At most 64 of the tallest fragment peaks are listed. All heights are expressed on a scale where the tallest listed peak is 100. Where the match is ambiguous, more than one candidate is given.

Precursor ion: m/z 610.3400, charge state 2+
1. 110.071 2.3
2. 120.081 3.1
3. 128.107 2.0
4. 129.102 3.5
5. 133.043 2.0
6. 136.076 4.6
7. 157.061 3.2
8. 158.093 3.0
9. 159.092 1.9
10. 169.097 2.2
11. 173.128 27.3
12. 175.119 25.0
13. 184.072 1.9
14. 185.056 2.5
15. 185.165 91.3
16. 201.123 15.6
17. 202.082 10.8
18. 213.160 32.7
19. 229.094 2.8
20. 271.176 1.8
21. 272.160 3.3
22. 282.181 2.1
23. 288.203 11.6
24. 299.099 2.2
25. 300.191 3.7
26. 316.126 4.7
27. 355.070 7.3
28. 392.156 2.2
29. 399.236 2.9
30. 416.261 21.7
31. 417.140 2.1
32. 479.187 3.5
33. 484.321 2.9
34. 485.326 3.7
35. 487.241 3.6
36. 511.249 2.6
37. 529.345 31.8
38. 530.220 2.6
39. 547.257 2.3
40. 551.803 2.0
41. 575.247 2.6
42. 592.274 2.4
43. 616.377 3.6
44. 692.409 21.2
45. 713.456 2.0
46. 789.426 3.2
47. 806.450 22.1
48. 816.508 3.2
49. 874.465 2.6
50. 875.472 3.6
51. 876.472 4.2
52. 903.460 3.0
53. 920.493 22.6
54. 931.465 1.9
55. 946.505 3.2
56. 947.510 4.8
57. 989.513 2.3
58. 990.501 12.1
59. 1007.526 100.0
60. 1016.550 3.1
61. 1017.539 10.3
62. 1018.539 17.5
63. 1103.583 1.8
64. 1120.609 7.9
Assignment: VLSNNYLQIR (confidence 0.90)
Modifications: none | Elemental formula: C54H90N16O16 | Monoisotopic mass: 1218.6721 Da | Mass error: -5.4 ppm | Backbone bonds with an ion: 9 of 9 | Organism: Homo sapiens | Measured neutral mass: 1218.665 Da
Fragment ions: y8 1007.526, a2 185.165, b2 213.160, y4 529.345, int(LS-CO) 173.128, y1 175.119, y7 920.493, y6 806.450, y3 416.261, y5 692.409, int(LS) 201.123, y8-NH3 990.501, y2 288.203, int(SN) 202.082, y9 1120.609, int(SNN) 316.126, immonium Y 136.076, b3 300.191, int(SNNY) 479.187, y6-NH3 789.426, y1-NH3 158.093, y7-NH3 903.460, y3-NH3 399.236, int(NN) 229.094, b5-NH3 511.249, y8-H2O 989.513, int(NNY) 392.156, b3-H2O 282.181, y9-H2O 2+ 551.803, int(SN-H2O) 184.072, y2-NH3 271.176, y9-NH3 1103.583

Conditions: Sample from Homo sapiens. The sample: material: urine; clinical group: healthy; extract: protein fraction (ultrafiltration retentate, digested); fraction: fraction 3-5; method: LC-MS/MS, Q Exactive. For these spectra the fragmentation method was HCD.